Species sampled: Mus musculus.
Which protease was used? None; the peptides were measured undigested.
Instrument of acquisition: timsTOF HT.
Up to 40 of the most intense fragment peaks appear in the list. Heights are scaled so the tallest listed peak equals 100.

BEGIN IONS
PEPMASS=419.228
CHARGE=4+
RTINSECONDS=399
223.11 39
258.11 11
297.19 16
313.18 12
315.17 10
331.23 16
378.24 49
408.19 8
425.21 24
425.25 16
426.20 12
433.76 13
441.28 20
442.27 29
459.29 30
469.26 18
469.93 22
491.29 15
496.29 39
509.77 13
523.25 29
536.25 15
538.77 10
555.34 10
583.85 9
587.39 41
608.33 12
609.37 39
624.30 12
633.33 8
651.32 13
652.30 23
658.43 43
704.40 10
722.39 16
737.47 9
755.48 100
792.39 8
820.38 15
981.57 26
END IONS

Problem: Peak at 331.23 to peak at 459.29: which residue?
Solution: The distance between the peaks is 128.06, which fits the residue mass of glutamine (Q), 128.06.

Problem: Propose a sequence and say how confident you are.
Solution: SYQEGKPEPAKQALK (prob. 99%)

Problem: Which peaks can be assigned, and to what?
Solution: {"223.11": "a2", "297.19": "int(PAK)", "313.18": "int(QAL)", "315.17": "int(EGK)", "331.23": "y3", "378.24": "y7++", "425.25": "int(PAKQ)", "433.76": "y8-H2O++", "441.28": "y4-H2O", "442.27": "y4-NH3", "459.29": "y4", "491.29": "y9++", "496.29": "int(PAKQA)", "555.34": "y10++", "583.85": "y11++", "587.39": "y5", "609.37": "int(PAKQAL)", "658.43": "y6", "755.48": "y7", "981.57": "y9"}

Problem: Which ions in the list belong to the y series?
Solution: y3, y4, y5, y6, y7, y9, y10 and y11.